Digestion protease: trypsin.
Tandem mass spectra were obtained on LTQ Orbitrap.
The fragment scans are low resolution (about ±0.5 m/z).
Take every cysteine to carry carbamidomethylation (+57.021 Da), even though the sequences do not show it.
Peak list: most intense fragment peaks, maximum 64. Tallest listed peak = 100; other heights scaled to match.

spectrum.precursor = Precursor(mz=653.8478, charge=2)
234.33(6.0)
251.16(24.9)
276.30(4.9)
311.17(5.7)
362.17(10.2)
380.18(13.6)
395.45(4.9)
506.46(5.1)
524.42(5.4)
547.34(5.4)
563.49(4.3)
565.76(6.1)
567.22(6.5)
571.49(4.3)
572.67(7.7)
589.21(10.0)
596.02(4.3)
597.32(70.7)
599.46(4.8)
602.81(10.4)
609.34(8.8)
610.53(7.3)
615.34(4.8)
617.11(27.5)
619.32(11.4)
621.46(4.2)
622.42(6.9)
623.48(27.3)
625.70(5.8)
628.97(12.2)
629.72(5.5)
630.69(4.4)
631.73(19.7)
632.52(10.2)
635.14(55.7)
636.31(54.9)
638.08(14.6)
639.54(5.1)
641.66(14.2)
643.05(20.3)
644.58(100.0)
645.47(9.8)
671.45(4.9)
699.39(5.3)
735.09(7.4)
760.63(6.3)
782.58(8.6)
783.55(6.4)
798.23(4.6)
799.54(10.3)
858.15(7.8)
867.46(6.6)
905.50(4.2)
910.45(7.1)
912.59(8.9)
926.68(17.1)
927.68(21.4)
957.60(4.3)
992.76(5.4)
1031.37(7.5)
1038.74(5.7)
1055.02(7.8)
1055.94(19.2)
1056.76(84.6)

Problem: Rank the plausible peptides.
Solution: IHEQQFELTR(+6), 0.99

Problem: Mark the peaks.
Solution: 251.16 (b2) | 362.17 (b3-H2O) | 380.18 (b3) | 395.45 (y3) | 506.46 (y4-H2O) | 524.42 (y4) | 597.32 (y9^2) | 619.32 (b5-NH3) | 644.58 (precursor-H2O^2) | 671.45 (y5) | 782.58 (y6-NH3) | 799.54 (y6) | 912.59 (b7) | 927.68 (y7) | 1038.74 (y8-H2O) | 1056.76 (y8)

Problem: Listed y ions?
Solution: y3, y4, y5, y6, y7, y8 and y9.

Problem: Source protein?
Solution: Nucleoporin NUP82 (NUP82, P40368), residues 553 to 562.